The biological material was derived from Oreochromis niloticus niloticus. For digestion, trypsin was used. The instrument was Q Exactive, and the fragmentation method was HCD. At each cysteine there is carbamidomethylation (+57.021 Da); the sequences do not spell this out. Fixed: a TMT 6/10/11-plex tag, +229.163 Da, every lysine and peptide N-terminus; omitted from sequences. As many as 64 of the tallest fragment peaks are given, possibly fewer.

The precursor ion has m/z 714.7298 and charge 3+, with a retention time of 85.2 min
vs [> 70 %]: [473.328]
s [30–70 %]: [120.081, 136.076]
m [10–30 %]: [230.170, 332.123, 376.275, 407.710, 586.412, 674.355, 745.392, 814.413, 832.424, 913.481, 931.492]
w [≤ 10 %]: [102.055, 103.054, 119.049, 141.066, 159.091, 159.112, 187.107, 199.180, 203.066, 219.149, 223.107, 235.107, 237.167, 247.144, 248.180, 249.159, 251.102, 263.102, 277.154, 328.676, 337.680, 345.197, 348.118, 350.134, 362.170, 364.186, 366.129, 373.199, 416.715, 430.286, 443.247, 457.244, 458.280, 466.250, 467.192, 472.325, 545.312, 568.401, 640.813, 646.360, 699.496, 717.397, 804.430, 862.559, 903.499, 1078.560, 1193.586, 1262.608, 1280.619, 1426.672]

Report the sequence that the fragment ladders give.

The 3+ precursor at m/z 714.7298 corresponds to a neutral mass of 2141.168 Da.

y series read C-terminus first; origin at water plus a proton (19.018):
y1 376.275: +357.257 = K(+229.16)
y2 473.328: +97.053 = P
y3 586.412: +113.084 = L/I
y4 699.496: +113.084 = L/I
y5 862.559: +163.063 = Y
End of the y ladder to MH+: 1279.62 = an unresolved gap

From the N-terminus, the b series, with one proton (1.007) as its origin:
b1 345.197: +344.190 = D with the terminal +229.16
b2 458.280: +113.083 = L/I
b3 545.312: +87.032 = S
b4 674.355: +129.043 = E
b5 745.392: +71.037 = A
b6 832.424: +87.032 = S
b7 931.492: +99.068 = V
b8 1078.560: +147.068 = F
b9 1193.586: +115.026 = D
b10 1280.619: +87.033 = S

The assignment is DISEASVFDSYILPK, and calculation gives its mass as 2141.166 Da. Caveat: nothing in these steps tells L from I.

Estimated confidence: 99%
Ion assignments: 376.275 is y1 | 473.328 is y2 | 237.167 is y2²⁺ | 586.412 is y3 | 699.496 is y4 | 862.559 is y5 | 345.197 is b1 | 458.280 is b2 | 545.312 is b3 | 674.355 is b4 | 745.392 is b5 | 832.424 is b6 | 931.492 is b7 | 1078.560 is b8 | 1193.586 is b9 | 1280.619 is b10 | 568.401 is y3-H2O | 814.413 is b6-H2O | 913.481 is b7-H2O | 1262.608 is b10-H2O | 430.286 is a2 | 646.360 is a4 | 717.397 is a5 | 804.430 is a6 | 903.499 is a7 | 159.112 is int SV-CO | 187.107 is int SV | 203.066 is int DS | 219.149 is int VF-CO | 223.107 is int SY-CO | 235.107 is int FD-CO | 247.144 is int VF | 249.159 is int YI-CO | 251.102 is int SY | 263.102 is int FD | 277.154 is int YI | 332.123 is int FDS-H2O | 348.118 is int DSY-H2O | 350.134 is int FDS | 362.170 is int VFD | 364.186 is int SYI | 366.129 is int DSY | 102.055 is imm(E) | 120.081 is imm(F) | 136.076 is imm(Y) | 230.170 is whole tag